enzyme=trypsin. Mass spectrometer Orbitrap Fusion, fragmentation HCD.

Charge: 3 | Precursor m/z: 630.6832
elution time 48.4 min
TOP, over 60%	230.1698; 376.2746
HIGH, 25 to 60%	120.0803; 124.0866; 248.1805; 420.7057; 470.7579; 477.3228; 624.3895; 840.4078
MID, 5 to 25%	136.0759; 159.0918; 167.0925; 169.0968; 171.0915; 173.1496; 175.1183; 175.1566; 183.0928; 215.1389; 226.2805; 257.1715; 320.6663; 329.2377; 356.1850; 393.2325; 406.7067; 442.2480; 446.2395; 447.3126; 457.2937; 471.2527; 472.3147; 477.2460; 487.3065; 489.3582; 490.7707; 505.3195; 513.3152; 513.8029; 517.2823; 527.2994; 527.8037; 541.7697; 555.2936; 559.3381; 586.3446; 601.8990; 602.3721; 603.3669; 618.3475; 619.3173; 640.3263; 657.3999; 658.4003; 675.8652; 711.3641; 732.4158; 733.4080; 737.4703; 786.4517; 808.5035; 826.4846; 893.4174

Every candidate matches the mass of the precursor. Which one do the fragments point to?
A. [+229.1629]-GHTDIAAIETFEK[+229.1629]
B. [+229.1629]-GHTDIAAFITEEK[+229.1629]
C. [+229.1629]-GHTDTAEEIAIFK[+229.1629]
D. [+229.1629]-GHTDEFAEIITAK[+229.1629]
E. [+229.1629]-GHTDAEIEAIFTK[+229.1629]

Answer: E, [+229.1629]-GHTDAEIEAIFTK[+229.1629]. Looking at matched b and y ions, we get 4 for A, 4 for B, 4 for C, 4 for D and 13 for E.

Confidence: near certain, 99%
What each peak is: 120.0803 (F immonium) | 230.1698 (tag ion) | 320.6663 (b4^2) | 356.1850 (b5^2) | 376.2746 (y1) | 420.7057 (b6^2) | 477.2460 (b7^2) | 477.3228 (y2) | 541.7697 (b8^2) | 624.3895 (y3) | 640.3263 (b4) | 711.3641 (b5) | 737.4703 (y4) | 808.5035 (y5) | 840.4078 (b6)